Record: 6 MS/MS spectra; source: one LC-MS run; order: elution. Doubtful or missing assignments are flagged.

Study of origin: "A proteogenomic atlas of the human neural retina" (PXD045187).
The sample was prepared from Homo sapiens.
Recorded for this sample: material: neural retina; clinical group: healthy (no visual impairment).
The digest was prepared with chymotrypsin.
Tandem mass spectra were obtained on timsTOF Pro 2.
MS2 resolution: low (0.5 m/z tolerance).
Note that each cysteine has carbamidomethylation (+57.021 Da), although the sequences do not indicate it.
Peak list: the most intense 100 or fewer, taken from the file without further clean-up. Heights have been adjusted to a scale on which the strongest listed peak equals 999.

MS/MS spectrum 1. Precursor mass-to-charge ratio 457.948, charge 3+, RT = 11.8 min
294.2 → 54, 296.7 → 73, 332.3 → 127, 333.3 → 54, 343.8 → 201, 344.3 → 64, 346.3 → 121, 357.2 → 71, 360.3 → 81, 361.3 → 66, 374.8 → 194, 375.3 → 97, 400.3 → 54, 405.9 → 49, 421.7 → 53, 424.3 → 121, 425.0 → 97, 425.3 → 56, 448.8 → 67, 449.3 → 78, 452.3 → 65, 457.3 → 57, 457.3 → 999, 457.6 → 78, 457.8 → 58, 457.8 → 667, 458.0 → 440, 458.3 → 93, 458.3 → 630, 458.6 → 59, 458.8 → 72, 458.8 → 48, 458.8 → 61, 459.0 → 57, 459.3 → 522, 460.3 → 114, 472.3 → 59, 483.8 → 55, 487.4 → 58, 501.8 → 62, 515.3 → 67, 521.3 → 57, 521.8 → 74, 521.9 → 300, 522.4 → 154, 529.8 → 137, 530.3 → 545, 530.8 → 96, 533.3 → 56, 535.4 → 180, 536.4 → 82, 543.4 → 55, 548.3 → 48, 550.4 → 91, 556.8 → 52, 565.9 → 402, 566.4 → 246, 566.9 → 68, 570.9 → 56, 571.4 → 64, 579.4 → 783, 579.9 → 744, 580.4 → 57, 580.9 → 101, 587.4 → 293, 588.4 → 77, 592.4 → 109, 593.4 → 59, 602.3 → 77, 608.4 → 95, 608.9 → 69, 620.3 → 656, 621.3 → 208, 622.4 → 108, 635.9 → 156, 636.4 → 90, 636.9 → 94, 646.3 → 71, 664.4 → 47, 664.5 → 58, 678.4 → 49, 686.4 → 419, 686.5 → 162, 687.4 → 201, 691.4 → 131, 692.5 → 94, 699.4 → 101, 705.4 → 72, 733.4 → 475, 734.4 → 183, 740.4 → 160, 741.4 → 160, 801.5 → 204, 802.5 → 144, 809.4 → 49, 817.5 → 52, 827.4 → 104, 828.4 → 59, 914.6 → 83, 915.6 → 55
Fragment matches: 587.4 y5, 294.2 y5^2, 801.5 y7, 914.6 y8, 521.9 y9^2, 579.4 y10^2, 635.9 y11^2, 571.4 b5, 543.4 a5, 343.8 y6^2 or b6^2, 686.4 b6 or y6, 588.4 y5 iso1, 915.6 y8 iso1
Best match: TLDKLDVKGKRV, very high
Cleavages seen: 6 of 11 | Specificity: one end was not made by the enzyme

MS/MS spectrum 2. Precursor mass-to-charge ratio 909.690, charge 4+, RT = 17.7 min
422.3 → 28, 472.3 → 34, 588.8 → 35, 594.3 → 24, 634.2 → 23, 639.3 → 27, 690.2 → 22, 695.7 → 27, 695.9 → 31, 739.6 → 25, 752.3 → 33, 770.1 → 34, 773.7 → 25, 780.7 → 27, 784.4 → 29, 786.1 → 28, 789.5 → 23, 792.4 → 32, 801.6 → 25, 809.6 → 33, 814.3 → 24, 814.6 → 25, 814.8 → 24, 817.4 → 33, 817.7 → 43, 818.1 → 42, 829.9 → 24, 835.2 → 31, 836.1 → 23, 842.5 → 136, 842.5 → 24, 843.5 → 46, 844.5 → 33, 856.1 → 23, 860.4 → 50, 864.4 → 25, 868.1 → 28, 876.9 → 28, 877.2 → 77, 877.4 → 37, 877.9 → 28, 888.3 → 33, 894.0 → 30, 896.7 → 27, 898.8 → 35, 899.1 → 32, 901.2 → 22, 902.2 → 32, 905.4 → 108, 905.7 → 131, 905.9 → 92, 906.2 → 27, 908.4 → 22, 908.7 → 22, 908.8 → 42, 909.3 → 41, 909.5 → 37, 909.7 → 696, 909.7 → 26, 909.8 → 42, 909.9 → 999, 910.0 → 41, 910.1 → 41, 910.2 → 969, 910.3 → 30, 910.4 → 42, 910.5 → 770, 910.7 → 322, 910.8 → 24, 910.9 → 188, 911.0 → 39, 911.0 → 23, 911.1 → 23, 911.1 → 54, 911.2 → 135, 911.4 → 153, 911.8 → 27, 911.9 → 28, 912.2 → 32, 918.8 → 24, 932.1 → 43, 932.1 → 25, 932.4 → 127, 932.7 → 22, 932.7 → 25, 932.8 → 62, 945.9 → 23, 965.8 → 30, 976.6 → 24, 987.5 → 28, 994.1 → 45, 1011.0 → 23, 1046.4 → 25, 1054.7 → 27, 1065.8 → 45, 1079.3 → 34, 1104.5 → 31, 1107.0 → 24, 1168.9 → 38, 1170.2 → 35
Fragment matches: 842.5 y8, 945.9 b17^2, 1104.5 b20^2, 860.4 b23^3, 932.4 b25^3, 905.4 precursor-H2O^4
Best match: DVDEKTGNSESKKKPCSETSQIEDTPSSKPTLL, high
Cleavages seen: 4 of 32

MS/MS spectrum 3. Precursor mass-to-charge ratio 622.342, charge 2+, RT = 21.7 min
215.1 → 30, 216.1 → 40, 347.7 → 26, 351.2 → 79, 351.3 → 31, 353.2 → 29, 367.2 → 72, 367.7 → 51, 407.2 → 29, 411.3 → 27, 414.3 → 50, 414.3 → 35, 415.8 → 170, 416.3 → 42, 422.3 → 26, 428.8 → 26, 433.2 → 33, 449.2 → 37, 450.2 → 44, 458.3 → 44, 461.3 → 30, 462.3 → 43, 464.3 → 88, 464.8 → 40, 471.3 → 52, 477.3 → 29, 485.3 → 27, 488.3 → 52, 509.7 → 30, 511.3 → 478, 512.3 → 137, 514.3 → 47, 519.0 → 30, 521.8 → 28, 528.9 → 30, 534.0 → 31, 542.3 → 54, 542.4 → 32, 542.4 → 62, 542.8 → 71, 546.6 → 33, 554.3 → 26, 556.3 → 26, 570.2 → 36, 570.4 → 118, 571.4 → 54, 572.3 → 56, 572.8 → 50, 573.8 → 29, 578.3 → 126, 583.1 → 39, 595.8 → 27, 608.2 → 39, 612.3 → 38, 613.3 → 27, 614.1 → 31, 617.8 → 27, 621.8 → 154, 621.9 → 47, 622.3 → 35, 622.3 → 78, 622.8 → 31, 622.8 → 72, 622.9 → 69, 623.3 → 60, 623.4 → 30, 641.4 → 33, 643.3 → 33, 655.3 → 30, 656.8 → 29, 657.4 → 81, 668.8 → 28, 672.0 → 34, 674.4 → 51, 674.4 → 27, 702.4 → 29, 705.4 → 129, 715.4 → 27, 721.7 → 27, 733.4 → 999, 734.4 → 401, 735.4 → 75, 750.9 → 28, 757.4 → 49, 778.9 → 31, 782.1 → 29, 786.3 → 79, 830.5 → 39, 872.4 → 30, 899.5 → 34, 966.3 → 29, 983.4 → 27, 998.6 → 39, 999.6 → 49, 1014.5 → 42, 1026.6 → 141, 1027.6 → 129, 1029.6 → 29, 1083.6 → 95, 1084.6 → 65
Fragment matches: 414.3 y5, 511.3 y6, 674.4 y7, 471.3 b4, 570.4 b5, 733.4 b6, 830.5 b7, 415.8 b7^2, 464.3 b8^2, 1026.6 b9, 1083.6 b10, 715.4 b6-H2O, 705.4 a6, 512.3 y6 iso1, 571.4 b5 iso1, 734.4 b6 iso1, 1084.6 b10 iso1
Best match: SRVQVYPPVGAA, very high
Cleavages seen: 7 of 11 | Specificity: one end was not made by the enzyme

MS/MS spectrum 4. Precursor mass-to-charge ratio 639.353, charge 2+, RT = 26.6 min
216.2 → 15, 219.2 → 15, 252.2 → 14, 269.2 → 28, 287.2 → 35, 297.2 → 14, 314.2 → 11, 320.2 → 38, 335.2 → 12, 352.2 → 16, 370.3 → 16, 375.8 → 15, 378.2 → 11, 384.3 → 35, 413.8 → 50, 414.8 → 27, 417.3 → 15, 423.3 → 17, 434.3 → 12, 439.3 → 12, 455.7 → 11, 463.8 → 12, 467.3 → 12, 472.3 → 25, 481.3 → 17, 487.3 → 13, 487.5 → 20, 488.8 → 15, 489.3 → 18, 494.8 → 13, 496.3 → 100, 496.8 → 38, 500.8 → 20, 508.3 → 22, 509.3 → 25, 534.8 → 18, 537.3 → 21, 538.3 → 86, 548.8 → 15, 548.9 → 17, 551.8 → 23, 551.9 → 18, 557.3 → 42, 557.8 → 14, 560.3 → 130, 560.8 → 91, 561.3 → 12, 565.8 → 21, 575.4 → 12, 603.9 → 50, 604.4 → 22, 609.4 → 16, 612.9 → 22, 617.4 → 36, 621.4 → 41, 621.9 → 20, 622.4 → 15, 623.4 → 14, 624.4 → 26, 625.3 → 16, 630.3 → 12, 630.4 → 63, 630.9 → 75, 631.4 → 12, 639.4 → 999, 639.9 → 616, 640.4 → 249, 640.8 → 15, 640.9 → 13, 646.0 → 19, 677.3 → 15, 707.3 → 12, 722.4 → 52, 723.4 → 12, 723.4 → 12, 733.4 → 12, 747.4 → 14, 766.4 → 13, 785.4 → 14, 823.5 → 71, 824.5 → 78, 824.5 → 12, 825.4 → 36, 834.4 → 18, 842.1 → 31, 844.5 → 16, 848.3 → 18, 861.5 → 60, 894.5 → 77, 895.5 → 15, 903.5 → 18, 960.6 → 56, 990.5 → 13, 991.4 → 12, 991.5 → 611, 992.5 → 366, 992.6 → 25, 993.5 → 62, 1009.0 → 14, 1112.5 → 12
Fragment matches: 352.2 y2, 508.3 y3, 621.4 y4, 722.4 y5, 823.5 y6, 894.5 y7, 991.5 y8, 496.3 y8^2, 560.3 y9^2, 603.9 y10^2, 287.2 b3, 384.3 b4, 269.2 b3-H2O, 538.3 b6-H2O, 630.4 precursor-H2O^2, 723.4 y5 iso1, 895.5 y7 iso1, 992.5 y8 iso1
Best match: ASKPATTIRWF, very high
Cleavages seen: 9 of 10 | Specificity: one end was not made by the enzyme

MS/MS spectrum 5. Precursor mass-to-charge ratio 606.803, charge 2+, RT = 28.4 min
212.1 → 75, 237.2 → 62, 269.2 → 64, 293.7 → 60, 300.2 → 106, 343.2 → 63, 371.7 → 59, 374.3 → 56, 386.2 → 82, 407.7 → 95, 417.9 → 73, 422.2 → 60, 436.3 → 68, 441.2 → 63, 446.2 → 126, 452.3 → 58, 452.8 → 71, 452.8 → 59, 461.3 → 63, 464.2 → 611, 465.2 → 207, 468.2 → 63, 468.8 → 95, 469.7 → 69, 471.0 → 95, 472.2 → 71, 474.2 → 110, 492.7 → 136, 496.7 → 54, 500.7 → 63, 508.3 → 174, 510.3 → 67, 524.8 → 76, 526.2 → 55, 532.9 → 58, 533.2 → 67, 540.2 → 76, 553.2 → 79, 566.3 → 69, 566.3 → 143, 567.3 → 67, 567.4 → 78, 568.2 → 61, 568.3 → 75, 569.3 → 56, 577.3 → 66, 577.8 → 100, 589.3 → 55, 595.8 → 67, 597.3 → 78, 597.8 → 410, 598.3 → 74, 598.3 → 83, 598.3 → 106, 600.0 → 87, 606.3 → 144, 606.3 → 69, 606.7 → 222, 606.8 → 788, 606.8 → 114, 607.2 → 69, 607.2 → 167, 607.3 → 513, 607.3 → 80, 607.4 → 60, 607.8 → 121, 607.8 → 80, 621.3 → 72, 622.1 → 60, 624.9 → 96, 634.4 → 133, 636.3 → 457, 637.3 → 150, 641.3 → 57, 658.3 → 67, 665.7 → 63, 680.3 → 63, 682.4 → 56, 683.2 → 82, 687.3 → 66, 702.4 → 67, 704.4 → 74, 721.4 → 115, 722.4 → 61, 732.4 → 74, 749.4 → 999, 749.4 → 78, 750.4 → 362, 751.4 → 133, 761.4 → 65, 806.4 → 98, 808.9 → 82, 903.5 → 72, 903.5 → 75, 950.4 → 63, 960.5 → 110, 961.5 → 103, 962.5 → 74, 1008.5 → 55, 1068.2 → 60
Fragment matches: 464.2 y5, 577.3 y6, 508.3 b5, 636.3 b6, 749.4 b7, 903.5 b9, 960.5 b10, 446.2 y5-H2O, 732.4 b7-NH3, 721.4 a7, 597.8 precursor-H2O^2, 465.2 y5 iso1, 637.3 b6 iso1
Best match: AGEHIQLPGGSF, high
Cleavages seen: 5 of 11 | Specificity: one end was not made by the enzyme

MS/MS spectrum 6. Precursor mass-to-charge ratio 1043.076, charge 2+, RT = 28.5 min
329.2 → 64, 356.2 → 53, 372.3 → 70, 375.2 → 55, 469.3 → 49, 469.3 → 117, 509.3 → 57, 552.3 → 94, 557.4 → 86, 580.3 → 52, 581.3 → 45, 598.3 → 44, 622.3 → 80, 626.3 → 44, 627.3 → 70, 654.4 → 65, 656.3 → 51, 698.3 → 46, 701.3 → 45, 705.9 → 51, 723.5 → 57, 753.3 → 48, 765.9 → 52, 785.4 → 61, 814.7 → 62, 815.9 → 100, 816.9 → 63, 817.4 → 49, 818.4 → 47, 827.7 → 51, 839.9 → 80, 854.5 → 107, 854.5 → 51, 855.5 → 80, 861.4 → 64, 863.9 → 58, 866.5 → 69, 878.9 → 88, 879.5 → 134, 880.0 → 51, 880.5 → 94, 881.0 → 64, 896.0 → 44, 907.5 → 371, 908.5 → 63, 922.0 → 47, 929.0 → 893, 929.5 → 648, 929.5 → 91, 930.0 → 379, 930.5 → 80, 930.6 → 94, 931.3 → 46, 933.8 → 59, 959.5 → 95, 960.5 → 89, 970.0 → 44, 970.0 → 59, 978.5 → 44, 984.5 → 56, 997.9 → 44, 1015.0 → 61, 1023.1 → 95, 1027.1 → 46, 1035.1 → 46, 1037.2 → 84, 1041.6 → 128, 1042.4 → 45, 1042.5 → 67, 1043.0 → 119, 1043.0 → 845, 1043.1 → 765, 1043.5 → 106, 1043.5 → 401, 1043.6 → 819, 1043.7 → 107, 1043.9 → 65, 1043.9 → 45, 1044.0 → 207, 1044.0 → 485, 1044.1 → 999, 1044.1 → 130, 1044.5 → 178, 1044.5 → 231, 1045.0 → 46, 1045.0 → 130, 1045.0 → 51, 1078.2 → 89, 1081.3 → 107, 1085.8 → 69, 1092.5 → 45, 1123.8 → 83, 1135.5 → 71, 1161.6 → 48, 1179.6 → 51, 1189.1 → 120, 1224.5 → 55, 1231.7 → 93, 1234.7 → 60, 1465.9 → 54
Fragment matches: 557.4 y5, 854.5 y8, 469.3 b4, 907.5 b8, 552.3 b10^2, 1231.7 b11, 929.0 b17^2, 1161.6 y11-NH3, 1085.8 b10-H2O, 879.5 a8 or b16^2, 908.5 b8 iso1
Best match: RLAQPNQVPVQPEATQVPL, moderate